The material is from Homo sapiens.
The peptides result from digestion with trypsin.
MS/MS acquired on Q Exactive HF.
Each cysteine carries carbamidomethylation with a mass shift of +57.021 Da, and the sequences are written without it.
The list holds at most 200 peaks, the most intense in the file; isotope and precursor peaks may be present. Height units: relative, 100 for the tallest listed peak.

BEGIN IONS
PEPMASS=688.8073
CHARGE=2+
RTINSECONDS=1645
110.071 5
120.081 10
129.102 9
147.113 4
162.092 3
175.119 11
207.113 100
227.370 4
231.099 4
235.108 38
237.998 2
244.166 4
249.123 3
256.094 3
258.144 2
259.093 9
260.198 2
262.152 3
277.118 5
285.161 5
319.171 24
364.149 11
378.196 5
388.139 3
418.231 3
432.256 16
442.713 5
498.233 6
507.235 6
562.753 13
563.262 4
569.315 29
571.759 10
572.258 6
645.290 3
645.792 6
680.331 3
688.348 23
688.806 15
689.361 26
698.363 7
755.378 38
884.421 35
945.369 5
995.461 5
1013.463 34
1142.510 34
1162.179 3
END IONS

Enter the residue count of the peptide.
12 residues in total.

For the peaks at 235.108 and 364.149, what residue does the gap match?
The two peaks differ by 129.041; this matches glutamate (E), residue mass 129.043.

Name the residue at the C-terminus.
Residue: arginine (R).

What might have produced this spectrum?
SFEEEGEHLGSR [0.99]

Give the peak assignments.
m/z 175.119: y1
m/z 262.152: y2
m/z 319.171: y3
m/z 432.256: y4
m/z 569.315: y5
m/z 698.363: y6
m/z 755.378: y7
m/z 378.196: y7++
m/z 884.421: y8
m/z 442.713: y8++
m/z 1013.463: y9
m/z 507.235: y9++
m/z 1142.510: y10
m/z 571.759: y10++
m/z 645.290: y11++
m/z 235.108: b2
m/z 364.149: b3
m/z 945.369: b8
m/z 995.461: y9-H2O
m/z 498.233: y9-H2O++
m/z 562.753: y10-H2O++
m/z 207.113: a2
m/z 688.806: precursor++
m/z 231.099: internal EE-CO
m/z 249.123: internal FE-CO
m/z 258.144: internal LGS
m/z 259.093: internal EE
m/z 277.118: internal FE
m/z 110.071: Imm-H
m/z 120.081: Imm-F
m/z 572.258: y10++ 13C

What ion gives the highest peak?
mz=207.113; ion=a2; description=the first 2 residues (SF), charge 1+, minus CO

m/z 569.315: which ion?
mz=569.315; ion=y5; description=the last 5 residues (HLGSR), charge 1+

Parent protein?
Oxysterol-binding protein-related protein 1 (OSBPL1A, Q9BXW6), residues 499 to 510.